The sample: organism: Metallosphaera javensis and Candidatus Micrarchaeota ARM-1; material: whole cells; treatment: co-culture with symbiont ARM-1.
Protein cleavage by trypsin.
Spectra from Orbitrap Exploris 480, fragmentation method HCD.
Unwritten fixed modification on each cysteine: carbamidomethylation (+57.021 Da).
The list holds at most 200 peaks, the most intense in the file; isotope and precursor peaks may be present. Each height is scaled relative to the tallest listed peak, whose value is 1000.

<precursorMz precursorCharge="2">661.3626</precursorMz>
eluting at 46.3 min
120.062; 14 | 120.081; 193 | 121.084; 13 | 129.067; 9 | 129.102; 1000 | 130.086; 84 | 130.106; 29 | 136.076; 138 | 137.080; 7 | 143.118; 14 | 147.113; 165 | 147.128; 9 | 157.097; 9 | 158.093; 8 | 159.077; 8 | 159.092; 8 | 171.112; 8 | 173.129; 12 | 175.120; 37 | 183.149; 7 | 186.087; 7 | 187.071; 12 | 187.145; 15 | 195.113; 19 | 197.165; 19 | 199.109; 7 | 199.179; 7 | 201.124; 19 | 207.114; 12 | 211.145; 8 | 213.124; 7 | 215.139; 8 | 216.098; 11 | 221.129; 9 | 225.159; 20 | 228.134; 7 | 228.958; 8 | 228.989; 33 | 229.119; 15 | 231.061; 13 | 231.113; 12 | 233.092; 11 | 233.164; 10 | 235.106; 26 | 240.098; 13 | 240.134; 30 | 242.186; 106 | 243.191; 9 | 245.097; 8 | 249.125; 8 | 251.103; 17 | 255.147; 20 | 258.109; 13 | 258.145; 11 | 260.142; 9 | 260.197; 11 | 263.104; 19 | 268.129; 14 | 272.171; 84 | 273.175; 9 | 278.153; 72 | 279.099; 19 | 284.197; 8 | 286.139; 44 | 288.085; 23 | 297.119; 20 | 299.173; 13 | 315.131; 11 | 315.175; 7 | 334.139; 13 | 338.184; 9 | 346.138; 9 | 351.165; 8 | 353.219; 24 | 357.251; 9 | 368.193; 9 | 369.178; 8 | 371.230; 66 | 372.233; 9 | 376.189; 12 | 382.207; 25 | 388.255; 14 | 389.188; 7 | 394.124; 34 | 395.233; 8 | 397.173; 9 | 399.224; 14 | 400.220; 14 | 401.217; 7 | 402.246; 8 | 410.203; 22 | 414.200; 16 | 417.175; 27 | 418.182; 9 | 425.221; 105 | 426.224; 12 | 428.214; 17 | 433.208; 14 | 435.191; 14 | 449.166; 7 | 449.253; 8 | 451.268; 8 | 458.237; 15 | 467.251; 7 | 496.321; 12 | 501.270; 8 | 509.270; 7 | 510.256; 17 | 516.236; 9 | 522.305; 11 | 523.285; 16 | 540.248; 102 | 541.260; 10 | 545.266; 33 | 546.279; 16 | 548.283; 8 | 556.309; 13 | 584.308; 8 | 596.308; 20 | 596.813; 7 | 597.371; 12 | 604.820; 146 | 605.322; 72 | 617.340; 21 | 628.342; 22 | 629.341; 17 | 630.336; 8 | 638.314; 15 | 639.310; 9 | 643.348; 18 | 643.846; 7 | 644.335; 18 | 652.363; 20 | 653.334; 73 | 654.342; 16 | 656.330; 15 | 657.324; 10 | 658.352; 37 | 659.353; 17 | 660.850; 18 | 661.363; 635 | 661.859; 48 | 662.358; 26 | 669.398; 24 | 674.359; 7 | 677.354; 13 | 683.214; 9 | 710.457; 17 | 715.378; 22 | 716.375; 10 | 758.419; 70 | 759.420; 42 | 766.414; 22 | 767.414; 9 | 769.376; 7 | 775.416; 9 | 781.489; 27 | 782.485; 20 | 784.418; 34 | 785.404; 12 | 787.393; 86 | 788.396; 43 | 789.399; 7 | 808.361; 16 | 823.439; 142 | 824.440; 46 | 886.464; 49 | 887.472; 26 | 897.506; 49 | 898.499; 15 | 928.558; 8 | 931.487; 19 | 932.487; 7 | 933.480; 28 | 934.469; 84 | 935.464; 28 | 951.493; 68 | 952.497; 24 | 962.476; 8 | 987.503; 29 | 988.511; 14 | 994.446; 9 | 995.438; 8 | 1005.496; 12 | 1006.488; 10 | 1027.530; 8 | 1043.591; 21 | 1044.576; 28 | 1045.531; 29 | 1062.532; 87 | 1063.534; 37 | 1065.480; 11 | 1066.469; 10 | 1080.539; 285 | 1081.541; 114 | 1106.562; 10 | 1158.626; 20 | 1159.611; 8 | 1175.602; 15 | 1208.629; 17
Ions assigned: -
Leading candidate: no confident match
Measured neutral mass: 1320.711 Da